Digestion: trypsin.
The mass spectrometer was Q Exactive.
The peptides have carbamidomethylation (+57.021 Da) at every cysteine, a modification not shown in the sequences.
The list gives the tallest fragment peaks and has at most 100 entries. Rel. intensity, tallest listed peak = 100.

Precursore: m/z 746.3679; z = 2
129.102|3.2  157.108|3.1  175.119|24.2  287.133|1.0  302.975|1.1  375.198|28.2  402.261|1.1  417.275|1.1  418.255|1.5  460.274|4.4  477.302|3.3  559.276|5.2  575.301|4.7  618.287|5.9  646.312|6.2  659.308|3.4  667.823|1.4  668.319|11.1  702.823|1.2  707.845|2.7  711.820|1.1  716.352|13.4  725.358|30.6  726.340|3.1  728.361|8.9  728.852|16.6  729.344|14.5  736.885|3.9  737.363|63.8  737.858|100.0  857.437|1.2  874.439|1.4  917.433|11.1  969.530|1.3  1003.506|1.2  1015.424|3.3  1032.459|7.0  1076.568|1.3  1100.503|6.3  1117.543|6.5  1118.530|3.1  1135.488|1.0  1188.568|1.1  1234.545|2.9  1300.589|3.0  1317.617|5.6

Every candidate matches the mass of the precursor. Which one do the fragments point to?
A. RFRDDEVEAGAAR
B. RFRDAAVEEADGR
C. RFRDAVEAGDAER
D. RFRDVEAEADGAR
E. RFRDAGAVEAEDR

RFRDAVEAGDAER, listed as C. Count the b and y ions that match: 10 for A, 9 for B, 14 for C, 12 for D and 9 for E.

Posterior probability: 99%
Fragment matches: 737.858 is precursor-17^2+, 737.363 is precursor-18^2+, 375.198 is y3, 175.119 is y1, 917.433 is y9, 668.319 is y12^2+, 1032.459 is y10, 1117.543 is b10, 1100.503 is b10-17, 618.287 is y6, 1317.617 is b12, 559.276 is b10^2+, 575.301 is b4, 460.274 is b3, 659.308 is b12^2+, 1015.424 is y10-17, 157.108 is y1-18, 1300.589 is b12-17, 874.439 is b7, 857.437 is b7-17, 1188.568 is b11, 287.133 is y2-17